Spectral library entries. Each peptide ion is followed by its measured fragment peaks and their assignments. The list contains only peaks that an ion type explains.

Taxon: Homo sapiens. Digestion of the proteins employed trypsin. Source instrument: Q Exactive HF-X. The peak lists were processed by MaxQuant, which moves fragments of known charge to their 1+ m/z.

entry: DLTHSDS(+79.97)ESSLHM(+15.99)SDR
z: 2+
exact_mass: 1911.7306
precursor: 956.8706
m_z: [439.229,449.215,467.224,524.213,554.256,597.274,661.272,669.283,738.302,743.305,947.869,1077.469,1146.488,1261.501,1348.544,1446.516,1583.584,1586.649,1912.738]
int: [11,8,24,13,10,11,15,27,13,21,12,10,13,19,33,10,13,27,100]
ion: ["a(4)","b(4)-18","b(4)","y(4)","b(5)","y(5)-64","y(5)","b(6)","b(7)-98","y(13)-98^2+","precursor-18^2+","y(9)","y(10)-98","y(11)-98","y(12)-98","y(12)","y(13)","y(14)-98","precursor"]
ID confidence: 0.98